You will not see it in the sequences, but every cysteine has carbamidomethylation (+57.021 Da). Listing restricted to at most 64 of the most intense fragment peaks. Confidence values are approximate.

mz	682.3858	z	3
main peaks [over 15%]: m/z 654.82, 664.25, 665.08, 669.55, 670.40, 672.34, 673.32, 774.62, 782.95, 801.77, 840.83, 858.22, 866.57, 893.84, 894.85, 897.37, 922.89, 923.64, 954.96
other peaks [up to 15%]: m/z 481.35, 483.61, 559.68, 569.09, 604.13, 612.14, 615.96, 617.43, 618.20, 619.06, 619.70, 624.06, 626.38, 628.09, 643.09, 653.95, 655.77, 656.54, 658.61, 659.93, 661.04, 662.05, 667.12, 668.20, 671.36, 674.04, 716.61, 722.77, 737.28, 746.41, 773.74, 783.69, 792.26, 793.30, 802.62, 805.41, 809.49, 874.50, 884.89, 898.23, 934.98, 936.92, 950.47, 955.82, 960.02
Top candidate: HDLDAQEALRPLIEIALK - firm
Mass error: +1.9 ppm
Share of listed intensity explained: 31%
Bonds covered: 8 of 17
Species: Selaginella moellendorffii
Precursor neutral mass: 2044.136 Da
Order taken from the database: L3-D4, A5-E7, A8-P11, L12-E14, L17-K18
Ions assigned:
  481.35 b4
  624.06 b11^2
  782.95 y14^2
  801.77 b14^2
  809.49 b7
  858.22 b15^2
  893.84 b16^2
  897.37 y16^2
  954.96 y17^2

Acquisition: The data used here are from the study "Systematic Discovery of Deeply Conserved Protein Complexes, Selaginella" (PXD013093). organism=Selaginella moellendorffii. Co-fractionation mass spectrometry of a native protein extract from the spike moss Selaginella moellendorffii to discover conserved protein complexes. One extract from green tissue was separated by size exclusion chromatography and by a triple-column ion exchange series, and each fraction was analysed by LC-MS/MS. Proteolytic enzyme: trypsin. The instrument in this experiment was Orbitrap Fusion Lumos. Fragment m/z values are accurate only to about 0.5.